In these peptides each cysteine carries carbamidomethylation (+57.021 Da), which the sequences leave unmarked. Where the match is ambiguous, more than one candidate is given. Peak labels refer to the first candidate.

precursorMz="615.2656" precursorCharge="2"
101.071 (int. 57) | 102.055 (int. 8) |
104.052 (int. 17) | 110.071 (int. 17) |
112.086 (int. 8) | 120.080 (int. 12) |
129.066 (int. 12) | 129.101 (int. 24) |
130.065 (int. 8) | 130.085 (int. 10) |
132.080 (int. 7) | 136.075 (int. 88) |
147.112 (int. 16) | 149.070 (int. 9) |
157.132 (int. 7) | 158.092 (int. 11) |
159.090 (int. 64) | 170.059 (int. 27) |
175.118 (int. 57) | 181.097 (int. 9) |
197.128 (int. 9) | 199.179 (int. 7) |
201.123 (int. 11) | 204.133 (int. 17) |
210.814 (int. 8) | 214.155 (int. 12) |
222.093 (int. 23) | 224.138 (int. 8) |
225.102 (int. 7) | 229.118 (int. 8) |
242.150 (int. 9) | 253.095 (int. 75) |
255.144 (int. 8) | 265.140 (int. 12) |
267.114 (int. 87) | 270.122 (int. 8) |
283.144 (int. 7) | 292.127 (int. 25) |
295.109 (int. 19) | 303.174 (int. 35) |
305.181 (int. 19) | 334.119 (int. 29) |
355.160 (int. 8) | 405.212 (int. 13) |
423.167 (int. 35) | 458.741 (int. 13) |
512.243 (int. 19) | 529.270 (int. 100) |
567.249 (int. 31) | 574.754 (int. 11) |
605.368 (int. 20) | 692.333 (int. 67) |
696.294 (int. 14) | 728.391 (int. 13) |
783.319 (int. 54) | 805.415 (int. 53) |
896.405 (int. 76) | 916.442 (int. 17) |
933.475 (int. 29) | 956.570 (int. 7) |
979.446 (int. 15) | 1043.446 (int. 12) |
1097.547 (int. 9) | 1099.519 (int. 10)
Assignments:
y1 +R 175.118
y5 567.249
y6 +E 696.294
y7 +S 783.319
y8 +I 896.405
y9 +M[Oxidation] 1043.446
b2 +WM[Oxidation] 334.119
y1-NH3 158.092
y9-CH4SO 979.446
b2-CH4SO 270.122
E immonium 102.055
M immonium 104.052
R-NH3 immonium 112.086
Y immonium 136.075
W immonium 159.090
Best candidate: WM[Oxidation]ISEGYGDR
Posterior probability: 99%
PTMs: oxidation on M2 | Chemical formula: C53H76N14O18S | Monoisotopic mass: 1228.5183 Da | Precursor error: -1.3 ppm | Matched intensity: 32% | Bond coverage: 6 of 9 | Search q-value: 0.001 | Observed mass: 1228.517 Da

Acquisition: Peptides were generated by digestion with trypsin. Instrument | Q Exactive HF-X.